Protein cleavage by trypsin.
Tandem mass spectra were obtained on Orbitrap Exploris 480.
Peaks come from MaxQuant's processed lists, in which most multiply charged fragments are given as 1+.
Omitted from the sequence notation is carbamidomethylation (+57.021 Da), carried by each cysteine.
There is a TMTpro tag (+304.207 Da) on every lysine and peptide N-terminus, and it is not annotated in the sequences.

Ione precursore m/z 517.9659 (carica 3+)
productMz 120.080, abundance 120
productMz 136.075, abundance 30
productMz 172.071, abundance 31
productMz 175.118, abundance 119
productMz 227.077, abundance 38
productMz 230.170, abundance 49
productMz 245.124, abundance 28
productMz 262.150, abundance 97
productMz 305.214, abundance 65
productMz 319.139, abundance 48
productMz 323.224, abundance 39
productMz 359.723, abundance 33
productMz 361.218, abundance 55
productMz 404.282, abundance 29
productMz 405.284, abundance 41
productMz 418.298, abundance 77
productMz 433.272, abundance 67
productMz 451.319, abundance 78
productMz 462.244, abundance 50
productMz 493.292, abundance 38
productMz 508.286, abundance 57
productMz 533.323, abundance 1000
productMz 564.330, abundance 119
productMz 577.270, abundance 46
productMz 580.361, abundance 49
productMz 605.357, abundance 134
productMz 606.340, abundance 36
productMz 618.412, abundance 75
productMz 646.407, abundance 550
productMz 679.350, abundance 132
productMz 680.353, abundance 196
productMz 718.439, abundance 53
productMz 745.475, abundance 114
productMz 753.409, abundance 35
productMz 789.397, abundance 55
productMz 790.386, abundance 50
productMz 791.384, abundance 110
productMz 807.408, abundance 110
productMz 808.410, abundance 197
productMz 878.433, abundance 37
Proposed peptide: IDIVQGNFVSR
Confidence: 0.99
Other candidates: none
PTMs: only the fixed ones | Formula: C63[13C]7H115N17[15N]2O20 | Intensity explained: 65% | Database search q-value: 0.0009 | Residues whose order the peaks leave open: G6-N7
Annotation: 120.080 F immonium, 172.071 int GN, 175.118 y1, 245.124 y2-NH3, 262.150 y2, 305.214 whole tag, 319.139 int GNF, 361.218 y3, 418.298 b1, 508.286 y4, 533.323 b2, 618.412 a3, 646.407 b3, 679.350 y6, 745.475 b4, 789.397 y7-H2O, 790.386 y7-NH3, 807.408 y7